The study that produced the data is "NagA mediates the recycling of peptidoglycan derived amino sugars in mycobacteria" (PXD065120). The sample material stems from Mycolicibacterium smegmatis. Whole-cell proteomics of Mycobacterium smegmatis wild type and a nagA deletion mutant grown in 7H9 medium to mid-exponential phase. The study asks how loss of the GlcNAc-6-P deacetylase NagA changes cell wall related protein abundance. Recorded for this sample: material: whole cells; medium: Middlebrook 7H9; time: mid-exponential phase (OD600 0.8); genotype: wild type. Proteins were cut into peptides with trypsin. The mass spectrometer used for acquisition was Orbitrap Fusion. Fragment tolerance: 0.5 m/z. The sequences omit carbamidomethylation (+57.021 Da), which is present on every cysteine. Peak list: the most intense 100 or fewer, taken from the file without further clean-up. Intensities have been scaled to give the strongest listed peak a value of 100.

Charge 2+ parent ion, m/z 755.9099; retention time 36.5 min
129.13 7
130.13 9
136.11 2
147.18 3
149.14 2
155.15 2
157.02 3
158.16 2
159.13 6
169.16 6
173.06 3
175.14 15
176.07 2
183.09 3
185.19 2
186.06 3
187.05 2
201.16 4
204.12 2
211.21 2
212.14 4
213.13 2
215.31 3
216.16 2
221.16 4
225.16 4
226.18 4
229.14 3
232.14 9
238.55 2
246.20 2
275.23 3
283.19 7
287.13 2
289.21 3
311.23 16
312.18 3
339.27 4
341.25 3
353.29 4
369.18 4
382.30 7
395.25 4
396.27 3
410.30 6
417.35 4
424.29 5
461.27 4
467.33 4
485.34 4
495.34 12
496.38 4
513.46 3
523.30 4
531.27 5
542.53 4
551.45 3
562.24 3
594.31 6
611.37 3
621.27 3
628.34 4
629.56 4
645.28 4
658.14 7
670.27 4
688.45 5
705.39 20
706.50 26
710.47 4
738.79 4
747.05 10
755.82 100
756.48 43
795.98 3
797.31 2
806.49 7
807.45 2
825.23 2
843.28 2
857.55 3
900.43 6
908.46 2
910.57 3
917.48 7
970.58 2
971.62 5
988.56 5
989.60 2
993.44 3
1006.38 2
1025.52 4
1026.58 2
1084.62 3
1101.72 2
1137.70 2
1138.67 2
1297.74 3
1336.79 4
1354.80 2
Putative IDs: {"VPGGVIAPDYGPGRR": "99%"}
Modifications: none; Calculated mass: 1509.8052 Da; Precursor mass error: +0.0 ppm; Explained intensity: 31%; Backbone bonds with an ion: 8 of 14; Protein's organism: Mycolicibacterium smegmatis; Measured neutral mass: 1509.805 Da
Explained peaks:
706.50: y14²⁺
705.39: y6
311.23: b4
175.14: y1
747.05: p-H2O²⁺
382.30: a5
283.19: a4
917.48: y8
806.49: b9
594.31: b7
410.30: b5
169.16: a2
900.43: y8-NH3
988.56: y9
523.30: b6
485.34: y4
1336.79: b14
467.33: y4-H2O
551.45: y10²⁺
1084.62: y10-NH3
1101.72: y10
989.60: y9+i
136.11: immonium Y
807.45: b9+i
1026.58: b11
970.58: y9-H2O